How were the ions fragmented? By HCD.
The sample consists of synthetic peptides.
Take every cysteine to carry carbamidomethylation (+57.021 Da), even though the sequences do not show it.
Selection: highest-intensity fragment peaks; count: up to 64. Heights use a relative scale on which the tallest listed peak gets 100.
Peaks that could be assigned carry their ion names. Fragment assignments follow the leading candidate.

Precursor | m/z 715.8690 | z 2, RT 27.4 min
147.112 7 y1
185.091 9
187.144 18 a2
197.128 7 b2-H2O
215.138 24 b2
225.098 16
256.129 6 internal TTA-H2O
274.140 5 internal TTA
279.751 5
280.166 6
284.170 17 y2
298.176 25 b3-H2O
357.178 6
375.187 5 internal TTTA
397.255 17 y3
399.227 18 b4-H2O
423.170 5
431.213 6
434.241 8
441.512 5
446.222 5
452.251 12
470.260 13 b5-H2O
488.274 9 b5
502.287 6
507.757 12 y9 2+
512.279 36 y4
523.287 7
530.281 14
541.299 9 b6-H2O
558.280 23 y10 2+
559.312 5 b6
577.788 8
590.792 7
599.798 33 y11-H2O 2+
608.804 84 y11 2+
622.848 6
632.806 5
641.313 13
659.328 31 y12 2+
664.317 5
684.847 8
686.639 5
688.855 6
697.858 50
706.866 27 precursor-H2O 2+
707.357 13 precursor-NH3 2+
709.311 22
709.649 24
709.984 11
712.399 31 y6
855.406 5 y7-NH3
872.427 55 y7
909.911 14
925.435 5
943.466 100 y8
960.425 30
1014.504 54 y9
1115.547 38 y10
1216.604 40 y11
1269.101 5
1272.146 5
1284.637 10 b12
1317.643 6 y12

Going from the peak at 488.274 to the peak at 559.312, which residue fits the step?
They sit 71.038 apart, and that matches alanine (A) (residue mass 71.037).

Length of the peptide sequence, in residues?
The peptide has 13 residues.

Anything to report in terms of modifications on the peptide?
No, nothing to report.

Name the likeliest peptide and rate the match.
LTTTAACSLDLHK
P(correct): 0.99

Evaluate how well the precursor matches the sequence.
Theoretical m/z = 715.8690, thus error = 0.0 ppm.

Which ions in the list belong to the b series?
b2, b5, b6 and b12.

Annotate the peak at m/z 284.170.
m/z 284.170 = y2; the last 2 residues (HK), charge 1+.

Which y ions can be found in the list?
y1, y2, y3, y4, y6, y7, y8, y9, y10, y11 and y12.